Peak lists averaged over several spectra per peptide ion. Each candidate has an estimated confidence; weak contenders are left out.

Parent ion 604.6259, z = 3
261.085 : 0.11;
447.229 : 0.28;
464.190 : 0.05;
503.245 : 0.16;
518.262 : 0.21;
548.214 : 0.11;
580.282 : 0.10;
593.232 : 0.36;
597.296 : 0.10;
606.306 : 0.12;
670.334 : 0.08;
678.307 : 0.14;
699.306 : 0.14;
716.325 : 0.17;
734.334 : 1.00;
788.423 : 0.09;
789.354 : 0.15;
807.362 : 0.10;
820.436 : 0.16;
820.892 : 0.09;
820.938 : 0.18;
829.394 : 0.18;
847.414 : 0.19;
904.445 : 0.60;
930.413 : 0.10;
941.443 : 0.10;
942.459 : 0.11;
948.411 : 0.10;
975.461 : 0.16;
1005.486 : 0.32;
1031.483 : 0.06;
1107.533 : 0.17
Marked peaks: 261.085 is b2 | 447.229 is y3 | 464.190 is int. MFGQ | 503.245 is y9(2+) | 518.262 is y4 | 593.232 is b5 | 716.325 is y6-H2O | 734.334 is y6 | 789.354 is b7-H2O | 807.362 is b7 | 829.394 is y7-H2O | 847.414 is y7 | 904.445 is y8 | 948.411 is b9-NH3 | 1005.486 is y9
Potential peptides:
1. EMFGQLTTGLESAWNK, 99%
Modified residues: none; Molecular formula: C80H122N20O26S; Theoretical neutral mass: 1810.8560 Da; Explained intensity: 66%; Backbone bonds with an ion: 8 of 15

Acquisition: The material is from Zea mays. The peptide ions were fragmented by CID.